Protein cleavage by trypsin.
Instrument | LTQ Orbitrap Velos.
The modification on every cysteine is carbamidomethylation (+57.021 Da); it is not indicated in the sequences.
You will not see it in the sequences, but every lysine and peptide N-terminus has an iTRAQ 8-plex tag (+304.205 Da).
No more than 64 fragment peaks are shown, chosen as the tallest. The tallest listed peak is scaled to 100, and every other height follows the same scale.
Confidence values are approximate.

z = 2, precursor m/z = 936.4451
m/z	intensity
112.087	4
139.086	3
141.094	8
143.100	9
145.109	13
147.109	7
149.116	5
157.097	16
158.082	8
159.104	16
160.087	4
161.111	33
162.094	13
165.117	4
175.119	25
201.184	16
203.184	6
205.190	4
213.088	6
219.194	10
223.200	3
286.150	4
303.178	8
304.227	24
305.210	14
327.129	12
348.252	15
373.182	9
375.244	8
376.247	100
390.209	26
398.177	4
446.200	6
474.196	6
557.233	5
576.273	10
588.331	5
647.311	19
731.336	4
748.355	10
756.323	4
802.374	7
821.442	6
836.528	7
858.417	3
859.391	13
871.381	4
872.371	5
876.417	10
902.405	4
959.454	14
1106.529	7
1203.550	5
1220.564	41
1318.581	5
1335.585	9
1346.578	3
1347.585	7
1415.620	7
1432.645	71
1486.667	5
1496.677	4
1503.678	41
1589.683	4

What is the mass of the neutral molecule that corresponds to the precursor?
1870.876 Da, which is the difference m/z − 1.00728 multiplied by 2.

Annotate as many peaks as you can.
mz,ion
175.119,y1
303.178,y3
390.209,y4
576.273,y6
647.311,y7
748.355,y8
876.417,y9
376.247,b1
588.331,b3
286.150,y3-NH3
373.182,y4-NH3
731.336,y8-NH3
859.391,y9-NH3
959.454,y10-CH4SO
1220.564,y12-CH4SO
1335.585,y13-CH4SO
1432.645,y14-CH4SO
1106.529,b7-H2O
348.252,a1
327.129,internal PDN
474.196,internal PDNF
112.087,imm. R-NH3
305.210,whole tag

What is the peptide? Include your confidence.
APDNFM(ox)QTAGESGAR, probability 99%

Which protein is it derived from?
Uncharacterized protein (PHATR_46709, B5Y3J3), residues 536 to 550.